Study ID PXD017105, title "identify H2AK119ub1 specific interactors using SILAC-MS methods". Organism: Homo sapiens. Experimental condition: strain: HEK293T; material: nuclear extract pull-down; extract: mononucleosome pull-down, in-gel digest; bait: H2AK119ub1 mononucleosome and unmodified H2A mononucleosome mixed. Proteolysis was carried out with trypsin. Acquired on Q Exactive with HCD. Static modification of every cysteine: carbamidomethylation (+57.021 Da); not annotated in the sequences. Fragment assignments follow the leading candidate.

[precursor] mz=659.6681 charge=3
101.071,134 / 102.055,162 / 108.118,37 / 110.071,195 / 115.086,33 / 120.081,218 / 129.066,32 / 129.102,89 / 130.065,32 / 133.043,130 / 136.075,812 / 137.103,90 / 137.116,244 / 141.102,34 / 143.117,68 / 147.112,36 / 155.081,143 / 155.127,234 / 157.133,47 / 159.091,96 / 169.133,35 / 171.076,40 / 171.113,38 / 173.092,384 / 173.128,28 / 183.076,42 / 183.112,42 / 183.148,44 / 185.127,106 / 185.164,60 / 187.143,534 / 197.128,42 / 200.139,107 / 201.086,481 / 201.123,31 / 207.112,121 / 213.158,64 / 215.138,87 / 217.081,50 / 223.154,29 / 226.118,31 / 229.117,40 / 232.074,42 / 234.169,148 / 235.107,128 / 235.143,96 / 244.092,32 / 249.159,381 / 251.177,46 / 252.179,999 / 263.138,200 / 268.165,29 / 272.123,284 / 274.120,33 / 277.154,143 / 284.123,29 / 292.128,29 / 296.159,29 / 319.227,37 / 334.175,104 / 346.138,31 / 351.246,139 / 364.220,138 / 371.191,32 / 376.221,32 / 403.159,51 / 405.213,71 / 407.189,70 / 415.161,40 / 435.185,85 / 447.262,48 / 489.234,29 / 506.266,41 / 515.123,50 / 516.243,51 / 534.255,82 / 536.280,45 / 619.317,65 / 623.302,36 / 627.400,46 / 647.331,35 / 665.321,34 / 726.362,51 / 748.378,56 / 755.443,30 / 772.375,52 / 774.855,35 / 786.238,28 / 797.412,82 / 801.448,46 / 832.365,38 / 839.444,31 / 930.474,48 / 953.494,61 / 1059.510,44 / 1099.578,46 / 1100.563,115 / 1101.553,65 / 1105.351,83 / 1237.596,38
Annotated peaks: 155.127 y1 +K(+8) | 252.179 y2 +P | 351.246 y3 +V | 627.400 y5 +YL | 755.443 y6 +Q | 1099.578 y9 +TDQ | 201.086 b2 +AE | 272.123 b3 +A | 435.185 b4 +Y | 534.255 b5 +V | 647.331 b6 +L | 137.116 y1-H2O | 234.169 y2-H2O | 183.076 b2-H2O | 516.243 b5-H2O | 173.092 a2 | 407.189 a4 | 334.175 int AYV | 376.221 int YVL | 405.213 int QYL | 101.071 imm(Q) | 102.055 imm(E) | 133.043 imm(C(cam)) | 136.075 imm(Y)
First choice: AEAYVLACTDQQYLVPK(+8) (99%)
Modifications: a heavy SILAC label on K17; Formula: C82[13C]6H137N19[15N]2O28S; Bonds covered: 11 of 16; Species: Homo sapiens; Neutral mass: 1975.982 Da; Order taken from the database: A1-E2, A7-C8, T9-Q11, Y13-L14